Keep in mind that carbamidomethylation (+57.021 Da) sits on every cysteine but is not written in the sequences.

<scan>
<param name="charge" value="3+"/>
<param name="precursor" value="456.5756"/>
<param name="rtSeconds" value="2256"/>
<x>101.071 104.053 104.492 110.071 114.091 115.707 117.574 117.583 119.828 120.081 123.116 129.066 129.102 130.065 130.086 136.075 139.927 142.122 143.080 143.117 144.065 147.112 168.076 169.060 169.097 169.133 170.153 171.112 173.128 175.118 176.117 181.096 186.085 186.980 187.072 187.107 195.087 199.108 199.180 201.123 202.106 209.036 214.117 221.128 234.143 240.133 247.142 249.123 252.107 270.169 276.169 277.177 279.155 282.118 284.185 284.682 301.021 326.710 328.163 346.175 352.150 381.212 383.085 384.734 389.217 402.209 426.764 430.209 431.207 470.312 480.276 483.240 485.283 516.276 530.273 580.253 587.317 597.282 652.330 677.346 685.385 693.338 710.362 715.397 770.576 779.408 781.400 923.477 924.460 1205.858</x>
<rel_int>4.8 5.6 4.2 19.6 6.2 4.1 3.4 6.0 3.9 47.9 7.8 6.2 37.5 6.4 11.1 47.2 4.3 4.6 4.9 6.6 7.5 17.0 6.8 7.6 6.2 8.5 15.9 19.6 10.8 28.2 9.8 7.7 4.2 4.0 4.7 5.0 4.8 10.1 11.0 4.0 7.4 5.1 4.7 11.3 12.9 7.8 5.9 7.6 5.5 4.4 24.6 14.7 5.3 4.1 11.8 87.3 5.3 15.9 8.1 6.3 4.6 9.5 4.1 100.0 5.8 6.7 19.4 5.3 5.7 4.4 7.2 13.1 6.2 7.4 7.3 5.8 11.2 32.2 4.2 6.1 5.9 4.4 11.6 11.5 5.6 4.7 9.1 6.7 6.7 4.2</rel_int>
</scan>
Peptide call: PTFVAAALNGNHR, probability 0.99
PTMs: none
Monoisotopic mass: 1366.7106 Da
Intensity explained: 25%
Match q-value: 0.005
Protein match: Cyanate hydratase (cynS, A0A0K2GAS4)
Position in protein: 32-44
Taxon: Nitrospira moscoviensis
Order not shown by the fragments: P1-T2, G10-H12
Peak identities: 110.071 imm(H); 120.081 imm(F); 171.112 a2; 175.118 y1; 181.096 b2-H2O; 199.108 b2; 214.117 int. AAA; 328.163 b3-H2O; 346.175 b3; 389.217 int. FVAA; 483.240 y4; 516.276 b5; 580.253 y5-NH3; 587.317 b6; 597.282 y5; 693.338 y6-NH3; 710.362 y6; 781.400 y7; 923.477 y9

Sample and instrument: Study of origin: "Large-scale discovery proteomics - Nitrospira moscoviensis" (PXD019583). The sample was obtained from Nitrospira moscoviensis. The sample: run type: fraction series; strain: M-1; genome: NZ_CP011801.1; material: cells; medium: NOB mineral salts medium with nitrite; setting: membrane bioreactor, steady state; extract: soluble protein fraction, high pH reversed-phase fractionated; fraction: high pH fraction 8. enzyme=trypsin. Instrument of acquisition: Q Exactive.